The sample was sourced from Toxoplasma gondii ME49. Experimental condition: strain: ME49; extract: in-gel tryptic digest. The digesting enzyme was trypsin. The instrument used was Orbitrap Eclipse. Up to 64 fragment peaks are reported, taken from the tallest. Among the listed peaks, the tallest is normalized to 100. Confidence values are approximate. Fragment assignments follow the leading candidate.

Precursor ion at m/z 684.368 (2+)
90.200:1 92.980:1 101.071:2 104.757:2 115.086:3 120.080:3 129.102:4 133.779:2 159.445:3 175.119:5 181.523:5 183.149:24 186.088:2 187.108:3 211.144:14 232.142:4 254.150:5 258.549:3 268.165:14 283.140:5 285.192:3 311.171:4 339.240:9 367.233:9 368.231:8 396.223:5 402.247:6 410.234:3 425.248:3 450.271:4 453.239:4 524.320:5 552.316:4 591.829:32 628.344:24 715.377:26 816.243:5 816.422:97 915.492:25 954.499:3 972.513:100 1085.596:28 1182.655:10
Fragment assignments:
mz,ion
175.119,y1
183.149,internal PL-CO
186.088,b3
211.144,internal PL
232.142,y2
268.165,internal PLG
283.140,b4
367.233,internal PLGV
368.231,a5
396.223,b5
402.247,y4
524.320,a7
552.316,b7
591.829,y12^2
628.344,y6
715.377,y7
816.422,y8
915.492,y9
954.499,y10-H2O
972.513,y10
1085.596,y11
1182.655,y12
ID: GGAPLGVTSPEGLGR [99%]
PTMs: none | Formula: C58H98N18O20 | Calculated mass: 1366.7205 Da | Share of listed intensity explained: 86% | Bond coverage: 10 of 14 | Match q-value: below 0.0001 | From protein: MIF4G domain-containing protein (TGME49_254940, S8GIF7) | Position in protein: 347-361 | Species: Toxoplasma gondii | Neutral mass: 1366.721 Da | Order taken from the database: G1-A3, P10-E11, G12-L13